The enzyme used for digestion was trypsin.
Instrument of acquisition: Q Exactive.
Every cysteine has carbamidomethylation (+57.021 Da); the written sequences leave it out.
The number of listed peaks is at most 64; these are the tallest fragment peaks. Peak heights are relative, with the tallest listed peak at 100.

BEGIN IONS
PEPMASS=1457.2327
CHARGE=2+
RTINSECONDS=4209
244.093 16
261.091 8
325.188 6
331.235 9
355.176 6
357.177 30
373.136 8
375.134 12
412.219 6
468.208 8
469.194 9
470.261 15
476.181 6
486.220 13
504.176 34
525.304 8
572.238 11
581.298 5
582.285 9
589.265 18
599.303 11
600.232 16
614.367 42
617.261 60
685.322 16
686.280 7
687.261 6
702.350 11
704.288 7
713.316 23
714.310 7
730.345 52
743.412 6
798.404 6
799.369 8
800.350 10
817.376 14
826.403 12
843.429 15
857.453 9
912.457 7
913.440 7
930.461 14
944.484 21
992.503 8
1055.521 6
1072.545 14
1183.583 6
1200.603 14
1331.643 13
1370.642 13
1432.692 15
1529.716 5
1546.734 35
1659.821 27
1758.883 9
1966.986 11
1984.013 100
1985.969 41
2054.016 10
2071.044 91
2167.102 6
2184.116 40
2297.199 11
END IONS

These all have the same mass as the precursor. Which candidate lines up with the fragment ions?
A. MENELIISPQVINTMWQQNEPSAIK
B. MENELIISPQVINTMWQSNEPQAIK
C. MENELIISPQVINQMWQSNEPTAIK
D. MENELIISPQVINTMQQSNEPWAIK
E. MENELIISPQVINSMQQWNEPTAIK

Answer: D
Counting the matched b and y ions gives 19 for A, 19 for B, 17 for C, 24 for D and 17 for E.

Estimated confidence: 99%
Peaks accounted for: 244.093 = EN internal, 261.091 = b2, 325.188 = PQV internal, 331.235 = y3, 355.176 = PWA internal, 357.177 = NEL internal, 373.136 = ENE internal, 375.134 = b3, 412.219 = SPQV internal, 470.261 = NELI internal, 476.181 = a4, 486.220 = ENEL internal, 504.176 = b4, 589.265 = a5, 600.232 = b5-NH3, 614.367 = y5, 617.261 = b5, 702.350 = a6, 713.316 = b6-NH3, 714.310 = b6-NH3 isotope, 730.345 = b6, 743.412 = y6, 826.403 = b7-NH3, 843.429 = b7, 857.453 = y7, 912.457 = b8-H2O, 913.440 = b8-NH3, 930.461 = b8, 944.484 = y8, 992.503 = y17++, 1055.521 = y9-NH3, 1072.545 = y9, 1183.583 = y10-NH3, 1200.603 = y10, 1331.643 = y11, 1432.692 = y12, 1529.716 = y13-NH3, 1546.734 = y13, 1659.821 = y14, 1758.883 = y15, 1966.986 = y17-NH3, 1984.013 = y17, 2054.016 = y18-NH3, 2071.044 = y18, 2167.102 = y19-NH3, 2184.116 = y19, 2297.199 = y20